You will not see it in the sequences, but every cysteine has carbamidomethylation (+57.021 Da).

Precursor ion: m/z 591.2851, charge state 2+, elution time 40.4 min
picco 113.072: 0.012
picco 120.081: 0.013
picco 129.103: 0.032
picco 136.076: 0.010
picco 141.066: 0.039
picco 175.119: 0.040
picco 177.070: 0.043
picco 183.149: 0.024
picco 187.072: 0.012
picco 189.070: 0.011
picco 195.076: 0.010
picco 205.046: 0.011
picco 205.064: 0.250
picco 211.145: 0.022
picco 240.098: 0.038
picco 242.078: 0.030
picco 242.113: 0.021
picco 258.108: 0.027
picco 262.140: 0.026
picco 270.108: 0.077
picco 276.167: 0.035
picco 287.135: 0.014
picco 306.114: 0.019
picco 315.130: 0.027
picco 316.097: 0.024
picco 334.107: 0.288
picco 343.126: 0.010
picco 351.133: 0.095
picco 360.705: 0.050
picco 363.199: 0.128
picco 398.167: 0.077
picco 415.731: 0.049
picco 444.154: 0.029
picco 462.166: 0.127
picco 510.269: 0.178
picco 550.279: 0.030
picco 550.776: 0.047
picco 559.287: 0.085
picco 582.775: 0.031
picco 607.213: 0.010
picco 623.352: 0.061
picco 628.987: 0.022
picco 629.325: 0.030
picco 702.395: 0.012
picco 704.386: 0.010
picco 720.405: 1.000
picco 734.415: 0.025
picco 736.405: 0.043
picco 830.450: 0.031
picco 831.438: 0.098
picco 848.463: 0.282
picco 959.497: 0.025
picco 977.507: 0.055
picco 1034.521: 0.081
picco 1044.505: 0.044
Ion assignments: {"120.08": "imm. F", "141.07": "b2-CH4SO", "175.12": "y1", "177.07": "a2", "183.15": "PI-CO internal", "187.07": "GE internal", "205.06": "b2", "211.15": "PI internal", "240.10": "EQ-H2O internal", "258.11": "EQ internal", "270.11": "b3-CH4SO", "276.17": "y2", "306.11": "a3", "315.13": "GEQ internal", "316.10": "b3-H2O", "334.11": "b3", "360.71": "y6++", "363.20": "y3", "398.17": "b4-CH4SO", "415.73": "y7-H2O++", "444.15": "b4-H2O", "462.17": "b4", "510.27": "y4", "559.29": "precursor-CH4SO++", "582.78": "precursor-NH3++", "623.35": "y5", "702.40": "y6-H2O", "720.41": "y6", "830.45": "y7-H2O", "831.44": "y7-NH3", "848.46": "y7", "959.50": "y8-H2O", "977.51": "y8", "1034.52": "y9"}
ID: M(ox)GEQPIFSTR
Probability: 99%
Mods: oxidation on M1; Error: +0.8 ppm; Intensity explained: 86%; Bonds covered: 9 of 9; Protein's organism: Homo sapiens; Order not fixed by the main ion series: none

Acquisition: The sample originates from Homo sapiens. Protein cleavage by trypsin. Fragmentation technique: HCD.